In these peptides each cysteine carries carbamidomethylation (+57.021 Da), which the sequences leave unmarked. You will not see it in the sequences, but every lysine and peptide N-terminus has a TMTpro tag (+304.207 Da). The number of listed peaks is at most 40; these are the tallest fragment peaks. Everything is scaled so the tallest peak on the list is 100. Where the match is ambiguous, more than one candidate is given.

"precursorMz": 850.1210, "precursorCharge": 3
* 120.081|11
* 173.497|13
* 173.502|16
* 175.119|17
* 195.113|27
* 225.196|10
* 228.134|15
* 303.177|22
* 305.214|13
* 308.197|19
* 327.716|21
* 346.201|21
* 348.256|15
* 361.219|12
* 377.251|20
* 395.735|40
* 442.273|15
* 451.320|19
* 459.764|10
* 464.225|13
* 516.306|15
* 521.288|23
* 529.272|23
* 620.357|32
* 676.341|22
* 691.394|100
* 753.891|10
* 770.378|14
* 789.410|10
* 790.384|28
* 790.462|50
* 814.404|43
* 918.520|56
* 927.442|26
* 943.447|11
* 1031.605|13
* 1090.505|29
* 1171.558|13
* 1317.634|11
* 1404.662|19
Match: TDVAVQIISNIYHNFPEQR
Probability correct: 99%
Also possible: none close
Calculated monoisotopic mass: 2547.3406 Da | Precursor error: +0.2 ppm | Matched intensity: 58% | Backbone bonds with an ion: 15 of 18 | Protein: RNA helicase aquarius (Aqr, A6HP79) | Species: Rattus norvegicus | Measured neutral mass: 2547.341 Da
Peak annotations: 120.081 -> immonium F | 175.119 -> y1 | 228.134 -> int(VQ) | 303.177 -> y2 | 305.214 -> cleaved tag | 464.225 -> y7(2+) | 521.288 -> b2 | 529.272 -> y4 | 620.357 -> b3 | 676.341 -> y5 | 691.394 -> b4 | 790.384 -> y6 | 790.462 -> b5 | 918.520 -> b6 | 927.442 -> y7 | 1031.605 -> b7 | 1090.505 -> y8 | 1317.634 -> y10 | 1404.662 -> y11

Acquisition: The sample originates from Rattus norvegicus. Conditions of this sample: material: whole brain. Enzymatic digestion was performed using trypsin. Instrument = Orbitrap Fusion; fragmentation = HCD.